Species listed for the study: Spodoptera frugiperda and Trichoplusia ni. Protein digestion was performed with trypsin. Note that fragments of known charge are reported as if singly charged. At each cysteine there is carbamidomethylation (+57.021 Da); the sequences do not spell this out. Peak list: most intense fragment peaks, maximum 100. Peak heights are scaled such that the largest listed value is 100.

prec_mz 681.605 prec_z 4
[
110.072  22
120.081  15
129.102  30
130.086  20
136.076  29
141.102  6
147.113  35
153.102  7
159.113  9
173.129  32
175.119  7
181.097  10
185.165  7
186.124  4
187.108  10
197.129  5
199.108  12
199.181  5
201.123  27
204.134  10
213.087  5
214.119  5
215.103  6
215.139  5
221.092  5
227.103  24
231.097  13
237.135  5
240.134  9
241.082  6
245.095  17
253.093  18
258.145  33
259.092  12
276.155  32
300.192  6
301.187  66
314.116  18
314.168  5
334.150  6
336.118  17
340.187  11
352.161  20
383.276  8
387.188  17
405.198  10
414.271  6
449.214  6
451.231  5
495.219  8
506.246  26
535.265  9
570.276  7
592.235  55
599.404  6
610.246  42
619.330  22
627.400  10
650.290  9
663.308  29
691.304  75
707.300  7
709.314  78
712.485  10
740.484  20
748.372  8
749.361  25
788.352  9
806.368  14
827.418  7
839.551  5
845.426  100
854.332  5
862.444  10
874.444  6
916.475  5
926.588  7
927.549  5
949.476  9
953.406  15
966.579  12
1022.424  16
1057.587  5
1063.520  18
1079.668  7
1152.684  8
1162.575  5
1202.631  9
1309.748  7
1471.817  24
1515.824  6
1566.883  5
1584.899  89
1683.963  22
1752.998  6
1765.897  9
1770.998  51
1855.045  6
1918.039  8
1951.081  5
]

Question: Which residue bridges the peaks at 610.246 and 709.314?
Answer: The gap is 99.068, which matches valine (V), residue mass 99.068.

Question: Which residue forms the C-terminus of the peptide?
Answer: The residue is lysine (K).

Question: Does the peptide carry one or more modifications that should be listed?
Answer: Yes, it bears oxidation on M8.

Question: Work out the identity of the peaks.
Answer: {"110.072": "imm. H", "120.081": "imm. F", "129.102": "y1-18", "130.086": "y1-17", "147.113": "y1", "159.113": "int. SV-28", "187.108": "int. SV", "197.129": "int. VP", "199.108": "int. PE-28", "215.103": "int. DV", "215.139": "int. LT", "227.103": "int. PE", "231.097": "a2", "237.135": "int. VH", "241.082": "b2-18", "245.095": "int. PM(ox)", "253.093": "int. HD", "258.145": "y2-18", "259.092": "b2", "276.155": "y2", "300.192": "int. SVI", "340.187": "int. IPE", "352.161": "int. VHD", "383.276": "int. IIR", "387.188": "y3-18", "405.198": "y3", "449.214": "int. HDVP", "451.231": "int. VHDV", "495.219": "b4", "506.246": "y4", "570.276": "int. PELTE", "592.235": "b5-18", "610.246": "b5", "619.330": "y5", "691.304": "b6-18", "709.314": "b6", "748.372": "y6", "788.352": "b7-18", "806.368": "b7", "827.418": "y7-18", "845.426": "y7", "874.444": "b15-18^2+", "953.406": "b8", "1022.424": "b9-18", "1057.587": "y18^2+", "1202.631": "y10", "1471.817": "y12", "1566.883": "y13-18", "1584.899": "y13", "1683.963": "y14", "1752.998": "y15-18", "1765.897": "b15", "1770.998": "y15", "1918.039": "y16", "1951.081": "y17-64"}

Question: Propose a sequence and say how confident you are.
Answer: EEVHDVPM(ox)SVIIRPFIPELTEEK
Probability: 0.99

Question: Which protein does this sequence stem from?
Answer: Sulfiredoxin (LOC118262923, A0A2H1VBY6, Spodoptera frugiperda), residues 29 to 51.

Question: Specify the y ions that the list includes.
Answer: y1, y2, y3, y4, y5, y6, y7, y10, y12, y13, y14, y15, y16 and y18.